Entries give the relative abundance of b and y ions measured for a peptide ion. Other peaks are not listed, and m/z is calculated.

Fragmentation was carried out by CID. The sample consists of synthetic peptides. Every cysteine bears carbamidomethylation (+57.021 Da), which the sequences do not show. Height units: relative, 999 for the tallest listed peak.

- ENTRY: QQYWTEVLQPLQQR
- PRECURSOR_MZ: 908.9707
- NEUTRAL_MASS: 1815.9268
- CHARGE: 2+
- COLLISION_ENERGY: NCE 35
m/z, abundance, Annotation
641.373, 999, y5
769.432, 380, y6
1176.568, 270, b9
882.516, 220, y7
1048.510, 140, b8
981.584, 110, y8
1211.674, 100, y10
1110.627, 70, y9
935.426, 60, b7
1397.754, 40, y11
1560.817, 40, y12
431.236, 30, y3
836.357, 30, b6
303.178, 20, y2
1386.705, 20, b11
1514.764, 20, b12
420.188, 10, b3
544.320, 10, y4
555.817, 10, y9++
606.267, 10, b4

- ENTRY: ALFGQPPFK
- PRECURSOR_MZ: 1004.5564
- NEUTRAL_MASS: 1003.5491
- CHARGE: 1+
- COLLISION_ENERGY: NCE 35
m/z, abundance, Annotation
488.287, 999, y4
820.435, 120, y7
391.234, 80, y3
673.367, 80, y6
858.451, 70, b8
614.330, 30, b6
517.277, 10, b5

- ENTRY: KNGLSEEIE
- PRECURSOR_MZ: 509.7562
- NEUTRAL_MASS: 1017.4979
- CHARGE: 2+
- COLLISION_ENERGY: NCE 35
m/z, abundance, Annotation
871.452, 999, b8
758.368, 370, b7
500.283, 330, b5
436.230, 200, b8++
413.251, 180, b4
261.145, 140, y2
148.060, 110, y1
629.325, 90, b6
606.262, 80, y5
379.688, 40, b7++
890.410, 40, y8
390.187, 30, y3
243.145, 20, b2
776.367, 20, y7
519.230, 10, y4

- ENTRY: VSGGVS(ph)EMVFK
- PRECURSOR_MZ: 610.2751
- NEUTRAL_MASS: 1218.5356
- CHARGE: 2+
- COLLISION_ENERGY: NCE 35
m/z, abundance, Annotation
560.741, 999, y10++
517.225, 270, y9++
1033.442, 100, y9
820.331, 90, y6
567.217, 80, b6
294.181, 60, y2
524.290, 60, y4
400.219, 50, b5
488.714, 50, y8++
976.421, 50, y8
393.250, 40, y3
187.108, 20, b2
301.151, 20, b4
460.203, 20, y7++
653.333, 20, y5
1073.437, 20, b10
1120.474, 20, y10
244.129, 10, b3
827.300, 10, b8
919.399, 10, y7

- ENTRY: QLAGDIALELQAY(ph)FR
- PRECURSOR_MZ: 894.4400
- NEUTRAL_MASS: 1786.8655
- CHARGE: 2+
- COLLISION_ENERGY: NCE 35
m/z, abundance, Annotation
877.397, 999, y6
1190.561, 869, y9
1006.439, 759, y7
652.326, 679, y10++
636.254, 599, y4
1119.523, 569, y8
565.217, 360, y3
830.411, 340, y14++
764.313, 310, y5
1152.626, 270, b11
1303.645, 210, y10
322.187, 150, y2
738.350, 130, y12++
911.483, 130, b9
1475.693, 130, y12
773.869, 120, y13++
782.441, 120, b8
1024.567, 120, b10
709.839, 110, y11++
598.320, 100, b6
1223.663, 100, b12
1546.730, 100, y13
1613.761, 70, b14
669.357, 60, b7
1466.693, 50, b13
485.235, 40, b5
1418.672, 40, y11
313.187, 30, b3
503.723, 30, y7++
1659.814, 30, y14

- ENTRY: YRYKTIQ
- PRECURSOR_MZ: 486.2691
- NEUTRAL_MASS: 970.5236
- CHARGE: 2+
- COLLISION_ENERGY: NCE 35
m/z, abundance, Annotation
825.462, 999, b6
611.330, 490, b4
413.235, 320, b6++
147.076, 290, y1
260.160, 140, y2
320.172, 140, b2
808.468, 140, y6
404.737, 130, y6++
712.378, 120, b5
652.366, 110, y5
361.208, 40, y3
326.687, 30, y5++
356.692, 30, b5++
306.169, 10, b4++

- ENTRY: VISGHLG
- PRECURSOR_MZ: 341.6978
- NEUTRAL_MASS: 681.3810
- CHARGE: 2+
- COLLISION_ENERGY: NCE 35
m/z, abundance, Annotation
470.236, 999, y5
213.160, 370, b2
583.320, 30, y6
383.204, 20, y4
300.192, 10, b3
304.182, 10, b6++
326.182, 10, y3

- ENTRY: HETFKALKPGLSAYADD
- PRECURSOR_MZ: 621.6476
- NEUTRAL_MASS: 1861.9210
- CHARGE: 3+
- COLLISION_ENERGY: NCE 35
m/z, abundance, Annotation
807.936, 999, b15++
772.417, 704, b14++
865.449, 613, b16++
478.272, 386, b8++
690.885, 386, b13++
798.917, 227, y15++
555.309, 182, b10++
611.851, 182, b11++
908.400, 182, y9
249.072, 159, y2
515.225, 159, b4
827.441, 159, b7
554.209, 136, y5
414.224, 114, b7++
655.367, 114, b12++
714.357, 114, b6
754.325, 114, y7
483.172, 91, y4
863.438, 91, y16++
267.109, 68, b2
643.320, 68, b5
748.393, 68, y14++
320.109, 45, y3
368.156, 45, b3
526.798, 45, b9++
610.812, 45, y12++
811.347, 45, y8
322.164, 23, b5++
575.293, 23, y11++
641.241, 23, y6
674.859, 23, y13++
955.536, 23, b8

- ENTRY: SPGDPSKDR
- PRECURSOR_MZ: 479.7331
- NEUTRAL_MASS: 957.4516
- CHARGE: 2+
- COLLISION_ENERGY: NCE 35
m/z, abundance, Annotation
602.326, 999, y5
357.140, 669, b4
436.217, 589, y8++
387.691, 380, y7++
301.666, 280, y5++
774.374, 180, y7
175.119, 160, y1
717.353, 120, y6
784.347, 120, b8
185.092, 90, b2
242.114, 80, b3
505.273, 70, y4
359.180, 50, y6++
418.241, 50, y3
290.146, 40, y2
541.225, 40, b6
335.164, 20, b7++
871.427, 20, y8

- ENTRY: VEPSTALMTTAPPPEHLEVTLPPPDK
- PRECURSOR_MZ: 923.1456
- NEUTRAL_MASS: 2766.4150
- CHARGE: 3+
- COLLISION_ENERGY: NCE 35
m/z, abundance, Annotation
833.446, 999, y15++
1270.159, 358, y24++
868.965, 197, y16++
970.012, 136, y18++
1102.545, 136, b11
1035.532, 111, y19++
1092.074, 99, y20++
1108.625, 86, y10
553.298, 62, y5
784.920, 49, y14++
1127.593, 49, y21++
554.816, 25, y10++
829.412, 25, b8
830.406, 25, b16++
995.541, 25, y9
1031.508, 25, b10
1178.117, 25, y22++
698.372, 12, b7
1253.649, 12, b24++

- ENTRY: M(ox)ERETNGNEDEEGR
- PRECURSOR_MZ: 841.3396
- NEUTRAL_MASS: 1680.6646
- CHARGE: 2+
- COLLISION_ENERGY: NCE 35
m/z, abundance, Annotation
490.226, 999, y4
1192.453, 819, b10
703.301, 719, y12++
1120.450, 250, y10
1450.539, 250, b12
605.253, 240, y5
361.183, 200, y3
1321.496, 200, b11
1077.427, 190, b9
905.360, 150, y8
777.320, 120, b6
834.341, 80, b7
562.229, 70, b4
663.277, 70, b5
734.295, 70, y6
767.822, 70, y13++
661.252, 60, b11++
948.384, 60, b8
1019.402, 60, y9
1507.560, 60, b13
433.186, 50, b3
725.773, 40, b12++
1249.493, 40, y11
277.085, 30, b2
754.284, 30, b13++
1405.594, 10, y12

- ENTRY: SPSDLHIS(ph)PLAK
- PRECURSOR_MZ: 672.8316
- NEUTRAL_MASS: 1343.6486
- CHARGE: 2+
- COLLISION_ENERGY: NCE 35
m/z, abundance, Annotation
428.287, 999, y4
580.789, 959, y10++
595.285, 509, y5
845.428, 450, y7
750.378, 440, b7
637.294, 380, b6
1198.550, 270, b11
629.316, 260, y11++
708.369, 220, y6
958.512, 190, y8
387.151, 170, b4
500.235, 170, b5
537.273, 170, y9++
479.760, 160, y8++
1127.513, 100, b10
218.150, 90, y2
1160.571, 90, y10
917.376, 80, b8
272.124, 70, b3
1073.539, 70, y9
331.234, 60, y3
507.718, 60, b9++
599.779, 60, b11++
423.218, 40, y7++
564.260, 40, b10++
1014.429, 20, b9
375.693, 10, b7++

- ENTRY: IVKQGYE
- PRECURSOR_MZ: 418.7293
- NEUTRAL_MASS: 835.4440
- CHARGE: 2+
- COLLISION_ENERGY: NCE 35
m/z, abundance, Annotation
624.299, 999, y5
213.160, 270, b2
689.398, 100, b6
723.367, 100, y6
148.060, 40, y1
496.204, 40, y4
311.124, 20, y2
341.255, 20, b3
345.203, 20, b6++
526.335, 20, b5